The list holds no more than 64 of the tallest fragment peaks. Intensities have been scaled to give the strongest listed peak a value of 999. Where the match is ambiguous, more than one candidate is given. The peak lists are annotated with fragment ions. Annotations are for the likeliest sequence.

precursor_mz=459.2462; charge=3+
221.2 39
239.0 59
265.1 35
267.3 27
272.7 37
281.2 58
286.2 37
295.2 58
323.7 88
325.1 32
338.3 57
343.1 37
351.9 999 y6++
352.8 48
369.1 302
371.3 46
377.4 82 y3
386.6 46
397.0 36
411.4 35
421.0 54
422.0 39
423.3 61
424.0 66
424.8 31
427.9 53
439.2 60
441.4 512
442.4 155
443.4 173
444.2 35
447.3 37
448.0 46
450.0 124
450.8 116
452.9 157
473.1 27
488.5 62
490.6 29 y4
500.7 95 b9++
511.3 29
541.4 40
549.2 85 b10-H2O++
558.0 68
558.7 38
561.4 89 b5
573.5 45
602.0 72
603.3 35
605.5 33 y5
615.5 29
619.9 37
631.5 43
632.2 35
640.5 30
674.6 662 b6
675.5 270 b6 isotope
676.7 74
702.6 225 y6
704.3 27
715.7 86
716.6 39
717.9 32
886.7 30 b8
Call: KVEFGLPDLDSR (probable)
Molecular formula: C61H98N16O20
Monoisotopic mass: 1374.7143 Da
Neutral mass: 1374.717 Da
Residues whose order the peaks leave open: K1-G5, D10-R12

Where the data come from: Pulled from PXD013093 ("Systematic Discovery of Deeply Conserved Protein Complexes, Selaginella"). Sample origin: Selaginella moellendorffii. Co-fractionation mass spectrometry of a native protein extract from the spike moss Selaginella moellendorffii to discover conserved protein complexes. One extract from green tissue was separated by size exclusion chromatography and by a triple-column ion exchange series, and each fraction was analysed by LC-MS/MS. The sample: run type: fraction series; material: green tissue; extract: native protein extract, size exclusion chromatography; fraction: SEC fraction 03. Cleavage enzyme: trypsin. Recorded on Orbitrap Fusion Lumos. The fragment scans are low resolution (about ±0.5 m/z).